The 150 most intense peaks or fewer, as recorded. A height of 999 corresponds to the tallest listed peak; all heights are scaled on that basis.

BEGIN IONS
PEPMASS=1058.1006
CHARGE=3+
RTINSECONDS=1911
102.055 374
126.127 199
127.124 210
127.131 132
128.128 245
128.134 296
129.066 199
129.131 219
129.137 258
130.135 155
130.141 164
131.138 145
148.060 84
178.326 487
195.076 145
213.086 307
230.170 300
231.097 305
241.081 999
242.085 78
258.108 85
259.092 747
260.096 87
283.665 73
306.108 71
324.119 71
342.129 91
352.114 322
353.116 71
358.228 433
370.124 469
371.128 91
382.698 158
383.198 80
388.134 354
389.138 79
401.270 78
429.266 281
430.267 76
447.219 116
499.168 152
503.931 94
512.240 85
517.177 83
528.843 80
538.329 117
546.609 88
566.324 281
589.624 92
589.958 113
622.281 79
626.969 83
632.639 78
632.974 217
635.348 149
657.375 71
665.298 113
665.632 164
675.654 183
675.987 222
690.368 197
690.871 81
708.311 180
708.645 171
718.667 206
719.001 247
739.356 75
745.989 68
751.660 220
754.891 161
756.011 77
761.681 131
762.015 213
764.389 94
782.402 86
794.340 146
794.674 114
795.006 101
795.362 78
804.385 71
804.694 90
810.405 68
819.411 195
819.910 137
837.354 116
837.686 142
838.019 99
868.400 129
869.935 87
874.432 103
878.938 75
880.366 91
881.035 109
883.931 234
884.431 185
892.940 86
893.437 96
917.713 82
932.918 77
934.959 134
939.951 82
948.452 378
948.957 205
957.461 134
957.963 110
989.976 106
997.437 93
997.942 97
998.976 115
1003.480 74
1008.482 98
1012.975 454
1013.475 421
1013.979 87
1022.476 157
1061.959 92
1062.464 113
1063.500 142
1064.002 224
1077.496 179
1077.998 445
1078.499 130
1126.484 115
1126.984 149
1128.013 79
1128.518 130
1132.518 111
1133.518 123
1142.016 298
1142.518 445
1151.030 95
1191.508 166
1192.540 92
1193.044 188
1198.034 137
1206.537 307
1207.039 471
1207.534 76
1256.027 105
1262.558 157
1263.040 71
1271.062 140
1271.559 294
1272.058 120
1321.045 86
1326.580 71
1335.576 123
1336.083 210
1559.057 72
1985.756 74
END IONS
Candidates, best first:
1. [+229.1629]-QAHS[+79.9663]EEEK[+229.1629]EEEEEEEEEQEEE (prob. 99%)
Molecular formula: C119[13C]8H193N28[15N]2O62P; Monoisotopic mass: 3171.2818 Da; Precursor error: -0.6 ppm; Explained intensity: 51%; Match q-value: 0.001; Protein match: Histidine-rich calcium-binding protein (Hrc, Q9WVE4); Location: 539-559; Measured neutral mass: 3171.280 Da; Order not fixed by the main ion series: S4-K8, E15-E20
Assignments: imm. E (102.055), reporter (126.127), reporter (127.124), reporter (127.131), reporter (128.128), reporter (128.134), reporter (129.131), reporter (129.137), reporter (130.135), reporter (130.141), reporter (131.138), y1+ (148.060), cleaved tag (230.170), y2-H2O+ (259.092), y2-H2O+ 13C (260.096), b3++ (283.665), b1+ (358.228), b5-H3PO4++ (382.698), b5-H3PO4++ 13C (383.198), y3-H2O+ (388.134), y3-H2O+ 13C (389.138), a2+ (401.270), b2+ (429.266), b2+ 13C (430.267), b6-H3PO4++ (447.219), y4-NH3+ (517.177), a3+ (538.329), b3+ (566.324), b4-H3PO4+ (635.348), b8-H3PO4++ (690.368), b8-H3PO4++ 13C (690.871), b8++ (739.356), b9-H3PO4++ (754.891), b5-H3PO4+ (764.389), b9-NH3++ (795.362), b10-H3PO4++ (819.411), b10-H3PO4++ 13C (819.910), b10++ (868.400), b11-H3PO4++ (883.931), b11-H3PO4++ 13C (884.431), b11++ (932.918), b12-H3PO4++ (948.452), b12-H3PO4++ 13C (948.957), b12++ (997.437), b12++ 13C (997.942), b13-H3PO4++ (1012.975), b13-H3PO4++ 13C (1013.475), b13-H3PO4++ 13C2 (1013.979), b7-H3PO4+ (1022.476), b13++ (1061.959), b13++ 13C (1062.464), b14-H3PO4++ (1077.496), b14-H3PO4++ 13C (1077.998), b14-H3PO4++ 13C2 (1078.499), b14++ (1126.484), b14++ 13C (1126.984), b15-H3PO4++ (1142.016), b15-H3PO4++ 13C (1142.518), b16-H3PO4++ (1206.537), b16-H3PO4++ 13C (1207.039), b16-H3PO4++ 13C2 (1207.534), b17-H3PO4++ (1271.062), b17-H3PO4++ 13C (1271.559), b17-H3PO4++ 13C2 (1272.058)

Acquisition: The sample material stems from Mus musculus. Sample details: strain: C57BL/6J; material: quadriceps muscle; extract: TiO2 phosphopeptide enrichment (acetyl-lysine flow-through); sex: female; mixed groups: young, aged, aged + Corylin, pooled reference. Protease for the digest: trypsin. Source instrument: Orbitrap Fusion Lumos.